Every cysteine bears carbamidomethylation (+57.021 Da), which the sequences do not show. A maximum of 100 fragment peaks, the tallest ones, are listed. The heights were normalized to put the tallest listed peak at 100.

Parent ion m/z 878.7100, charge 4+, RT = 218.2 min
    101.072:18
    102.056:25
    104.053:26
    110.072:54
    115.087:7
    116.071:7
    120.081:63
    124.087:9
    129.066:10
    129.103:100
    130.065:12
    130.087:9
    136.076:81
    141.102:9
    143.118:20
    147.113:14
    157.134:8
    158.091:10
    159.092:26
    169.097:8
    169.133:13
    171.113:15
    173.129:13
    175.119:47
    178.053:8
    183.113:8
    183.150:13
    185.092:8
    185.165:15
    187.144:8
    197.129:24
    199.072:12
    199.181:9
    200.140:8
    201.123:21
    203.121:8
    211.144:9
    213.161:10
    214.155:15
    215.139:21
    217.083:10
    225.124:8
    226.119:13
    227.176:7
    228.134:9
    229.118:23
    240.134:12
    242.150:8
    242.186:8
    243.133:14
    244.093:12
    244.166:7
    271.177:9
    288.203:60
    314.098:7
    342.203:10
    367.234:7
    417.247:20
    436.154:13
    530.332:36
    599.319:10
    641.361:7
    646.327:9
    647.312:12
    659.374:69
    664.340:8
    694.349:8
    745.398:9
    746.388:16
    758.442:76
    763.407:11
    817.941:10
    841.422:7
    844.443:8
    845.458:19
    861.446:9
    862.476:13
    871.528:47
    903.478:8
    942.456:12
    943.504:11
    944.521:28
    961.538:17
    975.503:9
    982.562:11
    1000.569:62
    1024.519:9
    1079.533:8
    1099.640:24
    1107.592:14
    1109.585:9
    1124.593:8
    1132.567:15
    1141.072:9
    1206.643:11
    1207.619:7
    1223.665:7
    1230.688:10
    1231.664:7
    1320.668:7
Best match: QIGVEHVVVYVNKADAVQDSEMVELVELEIR with an M+1 precursor (strong)
Elemental formula: C154H252N40O51S; Theoretical neutral mass: 3509.8076 Da; Intensity explained: 66%; Protein match: Elongation factor Tu, mitochondrial (TUFM, P49411); Protein's organism: Homo sapiens; Neutral mass: 3510.811 Da (M+1 peak); Residues the ladder does not order: Q1-I2, G3-H6, N12-E21
Assignments: 175.119 = y1, 288.203 = y2, 417.247 = y3, 530.332 = y4, 659.374 = y5, 758.442 = y6, 871.528 = y7, 1000.569 = y8, 1099.640 = y9, 1230.688 = y10, 242.150 = b2, 664.340 = b6, 763.407 = b7, 862.476 = b8, 961.538 = b9, 1124.593 = b10, 1223.665 = b11, 1141.072 = b21^2, 1320.668 = b24^2, 158.091 = y1-NH3, 641.361 = y5-H2O, 982.562 = y8-H2O, 225.124 = b2-NH3, 646.327 = b6-H2O, 647.312 = b6-NH3, 745.398 = b7-H2O, 746.388 = b7-NH3, 845.458 = b8-NH3, 944.521 = b9-NH3, 1107.592 = b10-NH3, 1206.643 = b11-NH3, 817.941 = b15-NH3^2, 1024.519 = b19-NH3^2, 1132.567 = b21-NH3^2, 101.072 = a1, 214.155 = a2, 271.177 = a3, 143.118 = internal-IG-CO, 171.113 = internal-IG, 185.165 = internal-LV-CO, 199.072 = internal-SE-H2O, 200.140 = internal-KA, 201.123 = internal-VE-CO, 213.161 = internal-LV, 215.139 = internal-EL-CO, 217.083 = internal-SE, 228.134 = internal-VQ, 229.118 = internal-VE, 243.133 = internal-EL, 244.093 = internal-QD, 342.203 = internal-VEL, 102.056 = imm. E, 104.053 = imm. M, 110.072 = imm. H, 136.076 = imm. Y

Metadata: The sample was taken from Homo sapiens. The peptides come from proteins digested with trypsin. MS/MS fragmentation: HCD.